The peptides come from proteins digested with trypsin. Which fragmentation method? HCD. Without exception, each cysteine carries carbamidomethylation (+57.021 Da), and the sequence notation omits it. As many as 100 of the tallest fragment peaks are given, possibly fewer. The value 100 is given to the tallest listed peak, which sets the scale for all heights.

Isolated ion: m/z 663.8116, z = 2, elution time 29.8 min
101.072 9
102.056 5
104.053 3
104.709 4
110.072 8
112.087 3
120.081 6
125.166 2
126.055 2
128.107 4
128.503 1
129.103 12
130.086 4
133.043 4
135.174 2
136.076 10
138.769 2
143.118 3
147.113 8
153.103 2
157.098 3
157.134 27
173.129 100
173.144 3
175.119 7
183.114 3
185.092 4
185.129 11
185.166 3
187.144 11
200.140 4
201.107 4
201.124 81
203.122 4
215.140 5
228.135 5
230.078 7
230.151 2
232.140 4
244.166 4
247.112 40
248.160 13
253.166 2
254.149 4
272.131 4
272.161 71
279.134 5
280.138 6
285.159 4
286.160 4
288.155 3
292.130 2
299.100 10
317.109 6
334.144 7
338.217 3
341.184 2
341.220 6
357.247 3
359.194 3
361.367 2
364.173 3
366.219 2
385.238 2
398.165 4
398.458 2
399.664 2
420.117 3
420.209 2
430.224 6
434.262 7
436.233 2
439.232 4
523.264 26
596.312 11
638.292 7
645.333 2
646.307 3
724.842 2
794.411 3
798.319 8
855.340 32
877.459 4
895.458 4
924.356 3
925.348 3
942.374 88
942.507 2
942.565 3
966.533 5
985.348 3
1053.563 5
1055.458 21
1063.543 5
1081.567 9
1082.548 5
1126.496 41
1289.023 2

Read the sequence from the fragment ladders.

The precursor, m/z 663.8116 with charge state 2+, has neutral mass 1325.609 Da.

y ladder as read from the C-terminus, with water plus a proton (19.018) as the base:
y1 175.119: +156.101 = R
y2 232.140: +57.021 = G
y4 436.233: +204.093 = a gap (could be F + G, in either order)
y5 523.264: +87.031 = S
y6 638.292: +115.028 = D
y7 798.319: +160.027 = C(+57.02)
y8 855.340: +57.021 = G
y9 942.374: +87.034 = S
y10 1055.458: +113.084 = L/I
y11 1126.496: +71.038 = A
Last y ion to whole peptide (MH+): 200.12 = a gap (could be L/I + S, or T + V, in either order)

b ladder, read from the N-terminal end, beginning with a proton (1.007):
b2 201.124: +200.117 = a gap (could be L/I + S, or T + V, in either order)
b3 272.161: +71.037 = A

So far the sequence reads [200.117]ALSGCDS[204.093]GR, with masses in place of the unread parts. L is written for L/I.

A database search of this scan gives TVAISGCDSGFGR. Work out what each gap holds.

- TV: calculated 200.116, observed 200.117
- GF: calculated 204.090, observed 204.093
The whole peptide comes to 1325.603 Da, against 1325.609 measured.

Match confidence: very high
Labelled peaks: 175.12 [y1]; 232.14 [y2]; 436.23 [y4]; 523.26 [y5]; 638.29 [y6]; 798.32 [y7]; 399.66 [y7++]; 855.34 [y8]; 942.37 [y9]; 1055.46 [y10]; 1126.50 [y11]; 201.12 [b2]; 272.16 [b3]; 924.36 [y9-H2O]; 925.35 [y9-NH3]; 183.11 [b2-H2O]; 254.15 [b3-H2O]; 173.13 [a2]; 244.17 [a3]; 157.13 [int. AI-CO]; 185.13 [int. AI]; 292.13 [int. SGF]; 420.12 [int. SGCD]; 112.09 [immonium R-NH3]; 120.08 [immonium F]; 133.04 [immonium C(cam)]